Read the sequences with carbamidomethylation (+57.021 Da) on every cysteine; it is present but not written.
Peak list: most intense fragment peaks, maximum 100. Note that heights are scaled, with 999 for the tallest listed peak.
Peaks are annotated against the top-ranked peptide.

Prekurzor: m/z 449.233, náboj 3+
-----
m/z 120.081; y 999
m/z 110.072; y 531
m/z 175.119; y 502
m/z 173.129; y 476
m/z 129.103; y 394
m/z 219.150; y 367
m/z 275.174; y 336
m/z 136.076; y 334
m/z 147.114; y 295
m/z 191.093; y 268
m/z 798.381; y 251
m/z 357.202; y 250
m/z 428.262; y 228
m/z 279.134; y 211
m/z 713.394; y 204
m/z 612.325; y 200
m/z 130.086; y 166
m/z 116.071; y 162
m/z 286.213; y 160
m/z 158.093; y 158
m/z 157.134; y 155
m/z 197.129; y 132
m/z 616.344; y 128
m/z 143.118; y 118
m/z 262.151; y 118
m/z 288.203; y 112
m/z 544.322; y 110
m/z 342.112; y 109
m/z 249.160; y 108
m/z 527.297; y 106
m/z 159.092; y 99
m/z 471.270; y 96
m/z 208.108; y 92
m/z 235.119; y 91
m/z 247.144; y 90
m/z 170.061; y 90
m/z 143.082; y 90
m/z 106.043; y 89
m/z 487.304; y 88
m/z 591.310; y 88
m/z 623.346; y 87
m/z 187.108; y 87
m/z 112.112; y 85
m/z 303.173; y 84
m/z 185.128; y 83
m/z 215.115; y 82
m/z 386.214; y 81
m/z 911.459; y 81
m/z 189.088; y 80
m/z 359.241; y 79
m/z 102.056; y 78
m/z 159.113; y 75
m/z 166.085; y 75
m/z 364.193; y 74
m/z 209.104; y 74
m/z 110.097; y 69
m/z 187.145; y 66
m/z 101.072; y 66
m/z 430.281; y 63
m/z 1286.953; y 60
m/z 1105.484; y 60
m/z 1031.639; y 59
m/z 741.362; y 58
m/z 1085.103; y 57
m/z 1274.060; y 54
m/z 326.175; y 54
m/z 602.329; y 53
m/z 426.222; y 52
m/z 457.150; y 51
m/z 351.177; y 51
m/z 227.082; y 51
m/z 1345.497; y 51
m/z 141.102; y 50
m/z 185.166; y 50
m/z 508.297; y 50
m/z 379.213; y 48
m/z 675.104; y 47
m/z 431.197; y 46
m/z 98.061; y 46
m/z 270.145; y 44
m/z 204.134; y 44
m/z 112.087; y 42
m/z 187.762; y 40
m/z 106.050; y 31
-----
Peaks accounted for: 175.119 [y1] | 426.222 [y3] | 612.325 [y5] | 741.362 [y6] | 798.381 [y7] | 911.459 [y8] | 247.144 [b2] | 158.093 [y1-NH3] | 591.310 [y11-NH3(2+)] | 219.150 [a2] | 351.177 [internal VHN] | 102.056 [imm. E] | 110.072 [imm. H] | 112.087 [imm. R-NH3] | 120.081 [imm. F]
Peptide call: FVSTLGESVHNR
Est. probability: 99%
Modifications: none | Molecular formula: C58H92N18O19 | Monoisotopic mass: 1344.6786 Da | Matched intensity: 31% | Bonds covered: 7 of 11

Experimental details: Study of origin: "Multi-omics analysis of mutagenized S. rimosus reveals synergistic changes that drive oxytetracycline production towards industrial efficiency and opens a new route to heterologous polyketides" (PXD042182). The biological source of the sample is Streptomyces rimosus subsp. rimosus. Recorded for this sample: material: cells. Proteolytic enzyme: trypsin. Acquired on Q Exactive HF. Processing: isotope clusters collapsed and converted to charge 1; other peaks left as measured.